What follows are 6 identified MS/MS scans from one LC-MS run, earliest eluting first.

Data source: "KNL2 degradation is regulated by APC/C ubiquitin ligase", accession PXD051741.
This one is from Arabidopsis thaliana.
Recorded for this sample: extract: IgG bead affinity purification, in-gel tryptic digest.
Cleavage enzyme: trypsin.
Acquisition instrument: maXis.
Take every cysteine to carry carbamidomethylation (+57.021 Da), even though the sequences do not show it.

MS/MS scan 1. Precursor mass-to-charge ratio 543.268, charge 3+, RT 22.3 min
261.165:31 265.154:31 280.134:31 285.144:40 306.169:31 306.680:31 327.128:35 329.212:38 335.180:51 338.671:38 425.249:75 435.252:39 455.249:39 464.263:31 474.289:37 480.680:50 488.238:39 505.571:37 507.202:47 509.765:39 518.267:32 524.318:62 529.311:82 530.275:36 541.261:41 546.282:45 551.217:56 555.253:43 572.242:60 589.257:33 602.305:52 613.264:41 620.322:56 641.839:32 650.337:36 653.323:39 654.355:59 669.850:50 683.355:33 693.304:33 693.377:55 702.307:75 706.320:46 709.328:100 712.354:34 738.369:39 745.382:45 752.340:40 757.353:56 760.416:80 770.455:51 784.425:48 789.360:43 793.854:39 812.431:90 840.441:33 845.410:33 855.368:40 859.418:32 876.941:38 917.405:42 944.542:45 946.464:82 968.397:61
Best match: LPDNEISNTDREPK
Conf.: fairly confident
Modifications: none
Calculated monoisotopic mass: 1626.7849 Da
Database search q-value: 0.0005
Stretches of unproven order: D3-E5, T9-D10, R11-K14
Labelled peaks:
261.165 31 n/a
265.154 31 y4++
280.134 31 n/a
285.144 40 n/a
306.169 31 n/a
306.680 31 n/a
327.128 35 n/a
329.212 38 n/a
335.180 51 n/a
338.671 38 n/a
425.249 75 n/a
435.252 39 n/a
455.249 39 n/a
464.263 31 n/a
474.289 37 n/a
480.680 50 n/a
488.238 39 n/a
505.571 37 y13+++
507.202 47 n/a
509.765 39 n/a
518.267 32 n/a
524.318 62 n/a
529.311 82 y4+
530.275 36 y9++
541.261 41 n/a
546.282 45 n/a
551.217 56 n/a
555.253 43 n/a
572.242 60 n/a
589.257 33 n/a
602.305 52 n/a
613.264 41 n/a
620.322 56 n/a
641.839 32 n/a
650.337 36 n/a
653.323 39 n/a
654.355 59 n/a
669.850 50 n/a
683.355 33 n/a
693.304 33 n/a
693.377 55 n/a
702.307 75 n/a
706.320 46 n/a
709.328 100 y12++
712.354 34 n/a
738.369 39 n/a
745.382 45 y6+
752.340 40 b7-NH3+
757.353 56 n/a
760.416 80 n/a
770.455 51 n/a
784.425 48 n/a
789.360 43 n/a
793.854 39 n/a
812.431 90 n/a
840.441 33 n/a
845.410 33 n/a
855.368 40 n/a
859.418 32 y7+
876.941 38 n/a
917.405 42 n/a
944.542 45 n/a
946.464 82 y8+
968.397 61 n/a

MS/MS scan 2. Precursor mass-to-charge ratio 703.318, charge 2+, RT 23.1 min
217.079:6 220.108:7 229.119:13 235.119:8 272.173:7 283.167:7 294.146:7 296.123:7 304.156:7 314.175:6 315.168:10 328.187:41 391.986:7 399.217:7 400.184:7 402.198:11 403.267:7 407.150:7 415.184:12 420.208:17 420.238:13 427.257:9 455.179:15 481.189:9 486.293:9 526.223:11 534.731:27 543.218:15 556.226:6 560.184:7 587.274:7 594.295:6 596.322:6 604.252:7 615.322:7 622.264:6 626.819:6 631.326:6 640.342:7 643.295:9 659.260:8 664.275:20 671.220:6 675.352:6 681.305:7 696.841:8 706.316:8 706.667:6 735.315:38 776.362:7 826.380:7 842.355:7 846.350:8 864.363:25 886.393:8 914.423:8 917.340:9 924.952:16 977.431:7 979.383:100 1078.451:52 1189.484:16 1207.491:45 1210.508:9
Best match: VVEVDEAEDEGSK
Conf.: confident
Modifications: none
Calculated monoisotopic mass: 1404.6256 Da
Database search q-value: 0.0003
Stretches of unproven order: E8-D9, E10-K13
Labelled peaks:
217.079 6 n/a
220.108 7 n/a
229.119 13 int. VE
235.119 8 n/a
272.173 7 n/a
283.167 7 n/a
294.146 7 n/a
296.123 7 n/a
304.156 7 n/a
314.175 6 n/a
315.168 10 n/a
328.187 41 b3+
391.986 7 n/a
399.217 7 n/a
400.184 7 n/a
402.198 11 y4-H2O+
403.267 7 n/a
407.150 7 n/a
415.184 12 int. VDEA
420.208 17 y4+
420.238 13 n/a
427.257 9 b4+
455.179 15 n/a
481.189 9 y9-H2O++
486.293 9 n/a
526.223 11 n/a
534.731 27 n/a
543.218 15 n/a
556.226 6 n/a
560.184 7 n/a
587.274 7 n/a
594.295 6 n/a
596.322 6 n/a
604.252 7 y11++
615.322 7 n/a
622.264 6 n/a
626.819 6 n/a
631.326 6 n/a
640.342 7 n/a
643.295 9 n/a
659.260 8 n/a
664.275 20 y6+
671.220 6 n/a
675.352 6 n/a
681.305 7 n/a
696.841 8 n/a
706.316 8 n/a
706.667 6 n/a
735.315 38 y7+
776.362 7 n/a
826.380 7 n/a
842.355 7 n/a
846.350 8 y8-H2O+
864.363 25 y8+
886.393 8 n/a
914.423 8 n/a
917.340 9 n/a
924.952 16 n/a
977.431 7 n/a
979.383 100 y9+
1078.451 52 y10+
1189.484 16 y11-H2O+
1207.491 45 y11+
1210.508 9 n/a

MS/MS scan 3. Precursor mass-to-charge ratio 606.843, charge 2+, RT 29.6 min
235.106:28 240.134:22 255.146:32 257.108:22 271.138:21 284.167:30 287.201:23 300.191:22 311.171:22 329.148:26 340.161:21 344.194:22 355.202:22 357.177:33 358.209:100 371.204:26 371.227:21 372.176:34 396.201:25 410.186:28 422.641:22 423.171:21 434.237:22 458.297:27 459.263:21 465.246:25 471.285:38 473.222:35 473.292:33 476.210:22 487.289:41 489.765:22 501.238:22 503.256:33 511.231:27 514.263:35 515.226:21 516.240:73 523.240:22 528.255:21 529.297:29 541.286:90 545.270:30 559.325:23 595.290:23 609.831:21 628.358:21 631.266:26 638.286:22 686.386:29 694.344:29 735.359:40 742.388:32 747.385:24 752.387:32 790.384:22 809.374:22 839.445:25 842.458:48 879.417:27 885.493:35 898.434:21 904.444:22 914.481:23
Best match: EKLEEILPNK
Conf.: fairly confident
Modifications: none
Calculated monoisotopic mass: 1211.6762 Da
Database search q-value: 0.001
Stretches of unproven order: E1-L3, E4-I6, P8-K10
Labelled peaks:
235.106 28 n/a
240.134 22 b2-H2O+
255.146 32 n/a
257.108 22 n/a
271.138 21 n/a
284.167 30 n/a
287.201 23 n/a
300.191 22 n/a
311.171 22 n/a
329.148 26 n/a
340.161 21 n/a
344.194 22 n/a
355.202 22 n/a
357.177 33 n/a
358.209 100 y3+
371.204 26 n/a
371.227 21 b3+
372.176 34 n/a
396.201 25 n/a
410.186 28 n/a
422.641 22 n/a
423.171 21 n/a
434.237 22 n/a
458.297 27 n/a
459.263 21 n/a
465.246 25 n/a
471.285 38 y4+
473.222 35 n/a
473.292 33 n/a
476.210 22 n/a
487.289 41 n/a
489.765 22 n/a
501.238 22 n/a
503.256 33 n/a
511.231 27 n/a
514.263 35 n/a
515.226 21 n/a
516.240 73 n/a
523.240 22 n/a
528.255 21 n/a
529.297 29 n/a
541.286 90 n/a
545.270 30 n/a
559.325 23 n/a
595.290 23 n/a
609.831 21 n/a
628.358 21 n/a
631.266 26 n/a
638.286 22 n/a
686.386 29 n/a
694.344 29 n/a
735.359 40 n/a
742.388 32 b6+
747.385 24 n/a
752.387 32 n/a
790.384 22 n/a
809.374 22 n/a
839.445 25 n/a
842.458 48 y7+
879.417 27 n/a
885.493 35 n/a
898.434 21 n/a
904.444 22 n/a
914.481 23 n/a

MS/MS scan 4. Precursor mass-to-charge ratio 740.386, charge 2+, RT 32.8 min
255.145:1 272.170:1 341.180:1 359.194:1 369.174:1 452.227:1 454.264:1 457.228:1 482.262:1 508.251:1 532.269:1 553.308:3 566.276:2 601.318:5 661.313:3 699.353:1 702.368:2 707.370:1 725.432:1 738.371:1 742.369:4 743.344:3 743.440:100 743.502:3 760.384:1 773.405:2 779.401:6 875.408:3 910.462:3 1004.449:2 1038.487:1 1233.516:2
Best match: ILDDLHAHLYNR
Conf.: fairly confident
Modifications: none
Calculated monoisotopic mass: 1478.7630 Da
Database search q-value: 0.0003
Stretches of unproven order: I1-D4, H8-L9, Y10-R12
Labelled peaks:
255.145 1 n/a
272.170 1 n/a
341.180 1 n/a
359.194 1 n/a
369.174 1 n/a
452.227 1 y3+
454.264 1 n/a
457.228 1 b4+
482.262 1 n/a
508.251 1 n/a
532.269 1 n/a
553.308 3 n/a
566.276 2 n/a
601.318 5 n/a
661.313 3 n/a
699.353 1 n/a
702.368 2 y5+
707.370 1 b6+
725.432 1 n/a
738.371 1 n/a
742.369 4 n/a
743.344 3 n/a
743.440 100 n/a
743.502 3 n/a
760.384 1 n/a
773.405 2 y6+
779.401 6 n/a
875.408 3 n/a
910.462 3 y7+
1004.449 2 n/a
1038.487 1 n/a
1233.516 2 n/a
Probably co-isolated: DENDEDVEDLER (2+, m/z 739.30): y4+ (532.27) | y5+ (661.31) | y6+ (760.38) | y7+ (875.41) | y8+ (1004.45) | y10+ (1233.52)

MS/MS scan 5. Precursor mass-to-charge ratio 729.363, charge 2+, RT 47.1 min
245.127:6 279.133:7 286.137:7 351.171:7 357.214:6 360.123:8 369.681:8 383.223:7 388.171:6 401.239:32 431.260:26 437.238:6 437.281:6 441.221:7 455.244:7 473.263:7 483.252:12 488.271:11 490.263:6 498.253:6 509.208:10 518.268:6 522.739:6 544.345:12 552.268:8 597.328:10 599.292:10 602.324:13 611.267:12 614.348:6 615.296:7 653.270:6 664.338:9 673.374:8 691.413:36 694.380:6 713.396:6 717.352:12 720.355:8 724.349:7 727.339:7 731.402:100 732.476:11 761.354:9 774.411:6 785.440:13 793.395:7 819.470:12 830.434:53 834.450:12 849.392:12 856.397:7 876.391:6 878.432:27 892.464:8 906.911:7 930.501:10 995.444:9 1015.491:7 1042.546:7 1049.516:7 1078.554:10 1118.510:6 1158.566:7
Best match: GLEDNVLDGDALAR
Conf.: fairly confident
Modifications: none
Calculated monoisotopic mass: 1456.7158 Da
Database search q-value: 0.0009
Stretches of unproven order: G1-E3, D4-V6, G9-R14
Labelled peaks:
245.127 6 n/a
279.133 7 n/a
286.137 7 n/a
351.171 7 n/a
357.214 6 n/a
360.123 8 n/a
369.681 8 n/a
383.223 7 n/a
388.171 6 n/a
401.239 32 n/a
431.260 26 n/a
437.238 6 n/a
437.281 6 n/a
441.221 7 n/a
455.244 7 n/a
473.263 7 n/a
483.252 12 n/a
488.271 11 n/a
490.263 6 n/a
498.253 6 n/a
509.208 10 n/a
518.268 6 n/a
522.739 6 n/a
544.345 12 n/a
552.268 8 n/a
597.328 10 n/a
599.292 10 n/a
602.324 13 y6+
611.267 12 b6-NH3+
614.348 6 n/a
615.296 7 n/a
653.270 6 n/a
664.338 9 n/a
673.374 8 n/a
691.413 36 n/a
694.380 6 n/a
713.396 6 n/a
717.352 12 y7+
720.355 8 precursor-H2O++
724.349 7 b7-NH3+
727.339 7 n/a
731.402 100 n/a
732.476 11 n/a
761.354 9 n/a
774.411 6 n/a
785.440 13 n/a
793.395 7 n/a
819.470 12 n/a
830.434 53 y8+
834.450 12 n/a
849.392 12 n/a
856.397 7 b8+
876.391 6 n/a
878.432 27 n/a
892.464 8 n/a
906.911 7 n/a
930.501 10 n/a
995.444 9 n/a
1015.491 7 n/a
1042.546 7 n/a
1049.516 7 n/a
1078.554 10 n/a
1118.510 6 n/a
1158.566 7 y11+

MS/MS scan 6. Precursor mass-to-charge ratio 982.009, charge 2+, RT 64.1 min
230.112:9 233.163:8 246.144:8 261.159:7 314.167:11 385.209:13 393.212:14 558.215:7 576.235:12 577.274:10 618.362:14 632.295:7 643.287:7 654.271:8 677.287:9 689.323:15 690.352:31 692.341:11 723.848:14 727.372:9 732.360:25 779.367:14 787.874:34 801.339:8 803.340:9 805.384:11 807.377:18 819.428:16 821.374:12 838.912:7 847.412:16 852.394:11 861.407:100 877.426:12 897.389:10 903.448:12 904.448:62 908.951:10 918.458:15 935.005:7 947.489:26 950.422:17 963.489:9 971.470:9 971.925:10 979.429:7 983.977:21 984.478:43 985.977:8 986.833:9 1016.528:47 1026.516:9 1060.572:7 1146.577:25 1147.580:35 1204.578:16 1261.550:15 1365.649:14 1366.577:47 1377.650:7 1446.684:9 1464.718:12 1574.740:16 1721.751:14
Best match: LEAAIEEFIQSNPQVFK
Conf.: fairly confident
Modifications: none
Calculated monoisotopic mass: 1962.0098 Da
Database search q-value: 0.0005
Stretches of unproven order: L1-A3, I5-F8, S11-N12, P13-K17
Labelled peaks:
230.112 9 n/a
233.163 8 n/a
246.144 8 n/a
261.159 7 n/a
314.167 11 b3+
385.209 13 b4+
393.212 14 n/a
558.215 7 n/a
576.235 12 n/a
577.274 10 n/a
618.362 14 y5+
632.295 7 n/a
643.287 7 n/a
654.271 8 n/a
677.287 9 n/a
689.323 15 n/a
690.352 31 n/a
692.341 11 n/a
723.848 14 n/a
727.372 9 n/a
732.360 25 n/a
779.367 14 n/a
787.874 34 n/a
801.339 8 n/a
803.340 9 n/a
805.384 11 n/a
807.377 18 n/a
819.428 16 y7+
821.374 12 n/a
838.912 7 n/a
847.412 16 n/a
852.394 11 n/a
861.407 100 n/a
877.426 12 n/a
897.389 10 n/a
903.448 12 b8+
904.448 62 n/a
908.951 10 n/a
918.458 15 n/a
935.005 7 n/a
947.489 26 y8+
950.422 17 n/a
963.489 9 n/a
971.470 9 n/a
971.925 10 n/a
979.429 7 n/a
983.977 21 n/a
984.478 43 n/a
985.977 8 n/a
986.833 9 n/a
1016.528 47 b9+
1026.516 9 n/a
1060.572 7 y9+
1146.577 25 n/a
1147.580 35 n/a
1204.578 16 n/a
1261.550 15 n/a
1365.649 14 n/a
1366.577 47 n/a
1377.650 7 n/a
1446.684 9 n/a
1464.718 12 n/a
1574.740 16 n/a
1721.751 14 n/a